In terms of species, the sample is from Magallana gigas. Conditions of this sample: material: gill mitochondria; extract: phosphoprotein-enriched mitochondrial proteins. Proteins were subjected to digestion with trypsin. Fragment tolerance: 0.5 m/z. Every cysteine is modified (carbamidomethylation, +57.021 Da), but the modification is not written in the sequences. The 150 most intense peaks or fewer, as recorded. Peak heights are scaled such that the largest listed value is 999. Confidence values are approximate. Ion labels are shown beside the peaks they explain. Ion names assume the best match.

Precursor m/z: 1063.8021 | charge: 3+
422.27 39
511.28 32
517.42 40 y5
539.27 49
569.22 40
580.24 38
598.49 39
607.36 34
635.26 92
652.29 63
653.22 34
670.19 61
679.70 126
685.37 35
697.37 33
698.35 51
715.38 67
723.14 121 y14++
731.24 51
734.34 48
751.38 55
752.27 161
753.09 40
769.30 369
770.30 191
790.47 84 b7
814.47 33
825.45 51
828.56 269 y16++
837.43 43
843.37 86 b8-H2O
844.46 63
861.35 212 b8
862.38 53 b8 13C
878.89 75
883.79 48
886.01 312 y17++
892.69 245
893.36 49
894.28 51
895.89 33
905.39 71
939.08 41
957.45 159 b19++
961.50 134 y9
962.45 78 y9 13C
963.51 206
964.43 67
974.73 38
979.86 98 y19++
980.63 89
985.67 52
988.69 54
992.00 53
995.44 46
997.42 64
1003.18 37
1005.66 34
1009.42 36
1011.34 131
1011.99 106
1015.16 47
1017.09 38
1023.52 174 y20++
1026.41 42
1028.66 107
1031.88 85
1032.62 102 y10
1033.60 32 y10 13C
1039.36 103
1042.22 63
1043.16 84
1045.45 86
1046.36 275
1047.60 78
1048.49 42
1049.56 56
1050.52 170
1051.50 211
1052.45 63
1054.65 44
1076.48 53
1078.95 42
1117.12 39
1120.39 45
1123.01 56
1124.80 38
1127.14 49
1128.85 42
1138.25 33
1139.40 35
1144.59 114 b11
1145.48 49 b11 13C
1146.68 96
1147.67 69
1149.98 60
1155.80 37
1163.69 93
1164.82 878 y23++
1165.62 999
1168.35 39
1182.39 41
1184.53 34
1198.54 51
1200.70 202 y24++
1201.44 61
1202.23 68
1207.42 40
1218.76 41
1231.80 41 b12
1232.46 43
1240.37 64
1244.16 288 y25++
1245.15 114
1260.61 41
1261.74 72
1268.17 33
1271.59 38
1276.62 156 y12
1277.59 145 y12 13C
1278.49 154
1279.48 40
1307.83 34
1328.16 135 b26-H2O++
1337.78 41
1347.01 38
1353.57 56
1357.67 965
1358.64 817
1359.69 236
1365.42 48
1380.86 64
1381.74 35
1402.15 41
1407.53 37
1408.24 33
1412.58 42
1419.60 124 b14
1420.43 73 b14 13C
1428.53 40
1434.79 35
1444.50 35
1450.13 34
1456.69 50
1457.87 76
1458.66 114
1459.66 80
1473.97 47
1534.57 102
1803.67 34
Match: SVFQLQSAPGESSTDPNPADEAGEEESADPK (fairly high, 90%)
PTMs: none; Elemental formula: C132H201N35O57; Calculated mass: 3188.3906 Da; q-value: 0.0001; Observed mass: 3188.384 Da